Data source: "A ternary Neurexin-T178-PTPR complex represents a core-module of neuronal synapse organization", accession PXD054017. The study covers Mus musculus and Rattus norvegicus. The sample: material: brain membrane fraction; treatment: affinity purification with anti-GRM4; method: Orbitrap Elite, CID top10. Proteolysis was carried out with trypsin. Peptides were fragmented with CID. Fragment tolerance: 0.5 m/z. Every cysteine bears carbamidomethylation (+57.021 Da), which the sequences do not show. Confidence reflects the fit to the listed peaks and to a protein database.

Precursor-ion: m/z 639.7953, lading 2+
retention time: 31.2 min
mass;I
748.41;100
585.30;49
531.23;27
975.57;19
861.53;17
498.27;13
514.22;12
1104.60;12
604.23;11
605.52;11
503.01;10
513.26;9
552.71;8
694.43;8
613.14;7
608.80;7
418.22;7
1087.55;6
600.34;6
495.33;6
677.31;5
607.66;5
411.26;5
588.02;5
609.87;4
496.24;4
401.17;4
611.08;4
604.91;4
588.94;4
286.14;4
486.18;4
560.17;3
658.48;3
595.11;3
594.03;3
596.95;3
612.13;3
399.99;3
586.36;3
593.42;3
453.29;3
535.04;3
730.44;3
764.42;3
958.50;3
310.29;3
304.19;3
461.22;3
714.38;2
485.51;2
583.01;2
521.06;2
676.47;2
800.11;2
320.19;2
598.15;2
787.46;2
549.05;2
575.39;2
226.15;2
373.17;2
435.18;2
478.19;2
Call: SSENLYSSTYK
Estimated probability: 99%
Theoretical neutral mass: 1277.5776 Da | Mass error: -1.2 ppm | Explained intensity: 65% | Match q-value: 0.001 | Order not shown by the fragments: Y10-K11
Fragment matches: 286.14 -> b3-H2O+, 304.19 -> b3+, 310.29 -> y2+, 401.17 -> b4-NH3+, 411.26 -> y3+, 418.22 -> b4+, 498.27 -> y4+, 513.26 -> b5-H2O+, 514.22 -> b5-NH3+, 531.23 -> b5+, 585.30 -> y5+, 586.36 -> y5+ isotope, 677.31 -> b6-NH3+, 694.43 -> b6+, 730.44 -> y6-H2O+, 748.41 -> y6+, 764.42 -> b7-NH3+, 861.53 -> y7+, 958.50 -> y8-NH3+, 975.57 -> y8+, 1087.55 -> y9-NH3+, 1104.60 -> y9+